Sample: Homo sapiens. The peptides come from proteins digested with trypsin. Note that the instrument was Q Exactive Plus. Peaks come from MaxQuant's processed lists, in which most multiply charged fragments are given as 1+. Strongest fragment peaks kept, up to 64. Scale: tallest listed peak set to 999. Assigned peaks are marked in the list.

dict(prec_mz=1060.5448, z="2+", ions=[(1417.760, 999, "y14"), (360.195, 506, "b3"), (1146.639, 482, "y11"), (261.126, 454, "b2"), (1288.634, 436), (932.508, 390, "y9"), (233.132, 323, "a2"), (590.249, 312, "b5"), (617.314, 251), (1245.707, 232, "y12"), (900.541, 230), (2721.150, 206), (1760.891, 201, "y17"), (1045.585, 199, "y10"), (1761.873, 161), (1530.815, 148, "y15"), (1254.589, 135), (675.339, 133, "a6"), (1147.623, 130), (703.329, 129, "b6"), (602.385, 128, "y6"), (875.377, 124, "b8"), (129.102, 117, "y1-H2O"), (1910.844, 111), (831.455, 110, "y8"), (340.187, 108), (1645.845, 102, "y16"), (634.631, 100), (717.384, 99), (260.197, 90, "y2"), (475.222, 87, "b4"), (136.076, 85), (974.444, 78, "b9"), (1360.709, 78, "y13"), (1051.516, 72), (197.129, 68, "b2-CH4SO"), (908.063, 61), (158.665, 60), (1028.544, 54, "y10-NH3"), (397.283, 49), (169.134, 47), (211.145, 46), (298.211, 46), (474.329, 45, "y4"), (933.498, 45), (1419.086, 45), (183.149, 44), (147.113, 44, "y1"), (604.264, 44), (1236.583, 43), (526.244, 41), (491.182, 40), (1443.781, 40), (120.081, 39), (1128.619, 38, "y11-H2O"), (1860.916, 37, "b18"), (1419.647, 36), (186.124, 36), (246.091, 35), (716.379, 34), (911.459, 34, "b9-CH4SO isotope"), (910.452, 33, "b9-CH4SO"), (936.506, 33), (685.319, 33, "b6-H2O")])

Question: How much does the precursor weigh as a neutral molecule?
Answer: Subtract 1.00728 from the m/z and multiply the result by 2: 2119.075 Da.

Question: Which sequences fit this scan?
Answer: M[Oxidation]LVDDIGDVTITNDGATILK
ID confidence: 99%

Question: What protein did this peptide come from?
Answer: T-complex protein 1 subunit alpha (TCP1, P17987), residues 44 to 63.

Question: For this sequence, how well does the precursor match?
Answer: Taking 1060.5432 as the calculated m/z, the error equals +1.5 ppm.